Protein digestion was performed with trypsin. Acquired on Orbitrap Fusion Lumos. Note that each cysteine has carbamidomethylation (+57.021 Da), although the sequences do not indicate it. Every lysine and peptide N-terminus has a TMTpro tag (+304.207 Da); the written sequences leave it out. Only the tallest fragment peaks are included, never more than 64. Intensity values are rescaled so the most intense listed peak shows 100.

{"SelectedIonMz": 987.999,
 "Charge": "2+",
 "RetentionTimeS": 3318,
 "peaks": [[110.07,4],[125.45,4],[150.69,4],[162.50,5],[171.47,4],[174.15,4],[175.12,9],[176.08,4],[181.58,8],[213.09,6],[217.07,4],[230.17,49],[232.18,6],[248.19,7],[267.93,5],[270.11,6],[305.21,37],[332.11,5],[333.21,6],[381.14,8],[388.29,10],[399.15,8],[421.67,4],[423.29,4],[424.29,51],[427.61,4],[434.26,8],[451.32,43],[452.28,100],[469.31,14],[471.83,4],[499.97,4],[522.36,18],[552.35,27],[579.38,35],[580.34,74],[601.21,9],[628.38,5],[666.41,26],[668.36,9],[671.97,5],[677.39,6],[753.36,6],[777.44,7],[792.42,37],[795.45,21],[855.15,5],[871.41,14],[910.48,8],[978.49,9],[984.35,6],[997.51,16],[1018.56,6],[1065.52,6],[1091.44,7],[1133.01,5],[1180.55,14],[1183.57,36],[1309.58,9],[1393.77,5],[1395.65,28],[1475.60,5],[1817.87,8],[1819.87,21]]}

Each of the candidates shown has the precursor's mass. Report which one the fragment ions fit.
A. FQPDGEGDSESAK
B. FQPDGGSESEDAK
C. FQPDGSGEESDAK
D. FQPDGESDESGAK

D: FQPDGESDESGAK.

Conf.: 99%
Labelled peaks: y1 +K at 451.32, y2 +A at 522.36, y3 +G at 579.38, y4 +S at 666.41, y5 +E at 795.45, y6 +D at 910.48, y7 +S at 997.51, y9 +GE at 1183.57, y11 +PD at 1395.65, b1 +F at 452.28, b2 +Q at 580.34, b3 +P at 677.39, b4 +D at 792.42, b6 +GE at 978.49, b7 +S at 1065.52, b8 +D at 1180.55, b9 +E at 1309.58, y5-H2O at 777.44, y12-H2O++ at 753.36, a1 at 424.29, a2 at 552.35, PD internal at 213.09, PDG internal at 270.11, ESD internal at 332.11, PDGE internal at 399.15, PDGESD internal at 601.21, intact tag at 305.21